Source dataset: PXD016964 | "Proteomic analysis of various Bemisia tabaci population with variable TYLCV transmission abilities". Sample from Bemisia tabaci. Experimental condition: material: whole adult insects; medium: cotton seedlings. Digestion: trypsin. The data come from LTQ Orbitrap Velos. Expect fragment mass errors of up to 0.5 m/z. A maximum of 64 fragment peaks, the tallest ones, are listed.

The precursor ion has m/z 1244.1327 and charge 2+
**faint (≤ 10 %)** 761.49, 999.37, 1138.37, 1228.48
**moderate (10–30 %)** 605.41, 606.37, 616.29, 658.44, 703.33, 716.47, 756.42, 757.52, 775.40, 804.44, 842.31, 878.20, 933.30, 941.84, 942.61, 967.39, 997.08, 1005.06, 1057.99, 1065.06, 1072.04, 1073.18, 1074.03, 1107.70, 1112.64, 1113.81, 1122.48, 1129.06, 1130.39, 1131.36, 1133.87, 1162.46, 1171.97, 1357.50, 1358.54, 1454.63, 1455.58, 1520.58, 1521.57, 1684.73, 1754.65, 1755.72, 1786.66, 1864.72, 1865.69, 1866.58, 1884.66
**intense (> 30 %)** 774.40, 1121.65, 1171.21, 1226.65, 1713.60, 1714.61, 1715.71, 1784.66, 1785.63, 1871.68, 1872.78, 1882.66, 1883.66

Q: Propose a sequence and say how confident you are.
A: VLEHHSAPQMINYYAQPYVVK
ID confidence: 99%

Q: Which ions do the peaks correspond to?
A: 605.41 -> y5, 606.37 -> y5 isotope, 616.29 -> b5, 703.33 -> b6, 774.40 -> b7, 775.40 -> b7 isotope, 804.44 -> y7, 967.39 -> y8, 999.37 -> b9, 1005.06 -> y17(2+), 1072.04 -> b18(2+), 1121.65 -> b19(2+), 1130.39 -> y9 or b10, 1171.21 -> b20(2+), 1357.50 -> y11 or b12, 1520.58 -> b13, 1521.57 -> b13 isotope, 1713.60 -> y14, 1714.61 -> y14 isotope, 1754.65 -> b15, 1784.66 -> y15, 1785.63 -> y15 isotope, 1864.72 -> b16-H2O, 1871.68 -> y16, 1872.78 -> y16 isotope, 1882.66 -> b16, 1883.66 -> b16 isotope

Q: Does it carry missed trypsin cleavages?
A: Count: 0.

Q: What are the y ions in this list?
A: y5, y7, y8, y14, y15, y16 and y17.